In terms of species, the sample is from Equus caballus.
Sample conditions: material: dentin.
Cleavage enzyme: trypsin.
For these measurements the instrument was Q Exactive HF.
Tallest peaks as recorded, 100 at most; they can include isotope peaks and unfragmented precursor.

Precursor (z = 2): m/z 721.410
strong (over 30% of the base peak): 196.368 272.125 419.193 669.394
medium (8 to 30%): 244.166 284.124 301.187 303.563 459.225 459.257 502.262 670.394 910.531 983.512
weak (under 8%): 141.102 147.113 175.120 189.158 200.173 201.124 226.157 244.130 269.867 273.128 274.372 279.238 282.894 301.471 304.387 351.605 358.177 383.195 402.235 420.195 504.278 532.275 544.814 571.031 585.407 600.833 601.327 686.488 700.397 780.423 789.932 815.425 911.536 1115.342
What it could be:
1) [+57.0215]-VDFILQPLGTGPK, 0.75
2) none of these, 0.25
Precursor neutral mass: 1440.805 Da
Fragment matches: {"147.113": "y1", "226.157": "y2-H2O", "244.130": "a2", "244.166": "y2", "272.125": "b2", "273.128": "b2 isotope", "301.187": "y3", "402.235": "y4", "419.193": "b3", "420.195": "b3 isotope", "459.257": "y5", "504.278": "a4", "532.275": "b4", "669.394": "y7", "670.394": "y7 isotope", "780.423": "y8-NH3", "910.531": "y9", "911.536": "y9 isotope"}